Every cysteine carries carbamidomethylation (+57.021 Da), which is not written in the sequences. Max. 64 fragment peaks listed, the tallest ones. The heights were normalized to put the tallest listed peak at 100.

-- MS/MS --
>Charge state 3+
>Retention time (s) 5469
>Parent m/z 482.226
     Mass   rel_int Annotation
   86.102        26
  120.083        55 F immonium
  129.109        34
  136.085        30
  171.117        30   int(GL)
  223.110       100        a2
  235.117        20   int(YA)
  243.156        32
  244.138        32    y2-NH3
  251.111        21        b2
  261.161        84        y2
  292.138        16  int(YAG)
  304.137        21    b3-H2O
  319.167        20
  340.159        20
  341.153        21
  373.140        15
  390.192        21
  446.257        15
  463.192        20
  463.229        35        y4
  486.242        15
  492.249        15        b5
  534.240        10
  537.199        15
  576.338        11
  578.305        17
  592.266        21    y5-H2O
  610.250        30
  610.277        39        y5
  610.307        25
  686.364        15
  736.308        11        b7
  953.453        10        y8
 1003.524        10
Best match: SYAGLEDVFSDNK (confident)
Chemical formula: C63H93N15O24
Calculated monoisotopic mass: 1443.6518 Da
Matched intensity: 56%
Bonds covered: 6 of 12
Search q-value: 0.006

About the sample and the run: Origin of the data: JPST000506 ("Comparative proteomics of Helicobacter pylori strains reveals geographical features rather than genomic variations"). Recorded for this sample: organism: Helicobacter pylori. The digestion used trypsin.